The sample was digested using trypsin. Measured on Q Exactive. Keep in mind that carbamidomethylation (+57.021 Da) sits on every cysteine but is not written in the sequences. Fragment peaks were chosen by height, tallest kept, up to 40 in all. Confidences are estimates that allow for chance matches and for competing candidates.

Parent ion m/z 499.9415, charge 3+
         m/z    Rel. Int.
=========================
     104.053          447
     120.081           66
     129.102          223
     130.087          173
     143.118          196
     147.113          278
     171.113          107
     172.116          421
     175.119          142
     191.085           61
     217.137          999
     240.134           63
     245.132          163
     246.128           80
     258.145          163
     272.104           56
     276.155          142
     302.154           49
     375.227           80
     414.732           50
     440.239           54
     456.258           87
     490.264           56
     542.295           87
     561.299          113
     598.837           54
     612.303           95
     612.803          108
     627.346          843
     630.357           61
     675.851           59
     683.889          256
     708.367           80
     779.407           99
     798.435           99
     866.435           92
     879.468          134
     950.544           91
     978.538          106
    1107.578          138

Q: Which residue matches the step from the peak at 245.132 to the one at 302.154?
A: The interval measures 57.022 and matches glycine (G), residue mass 57.021.

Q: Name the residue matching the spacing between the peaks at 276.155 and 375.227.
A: Measured gap 99.072 versus residue mass 99.068: a match to valine (V).

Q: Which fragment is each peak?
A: y1 (147.113) | y2 (276.155) | y3 (375.227) | y7 (798.435) | y9 2+ (542.295) | y10 2+ (598.837) | y11 2+ (627.346) | y12 2+ (683.889) | b2 (245.132) | b3 (302.154) | y1-H2O (129.102) | y1-NH3 (130.087) | y2-H2O (258.145) | a2 (217.137) | LG-CO internal (143.118) | LG internal (171.113) | GIER internal (456.258) | immonium M (104.053)

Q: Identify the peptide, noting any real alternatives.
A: {"MLGIERPPTQVEK": "99%"}
Looks chimeric with: MSAFADTVR/2 at m/z 499.24, with y1 (175.119) | y4 (490.264) | y5 (561.299) | y6 (708.367) | y7 (779.407) | y8 (866.435)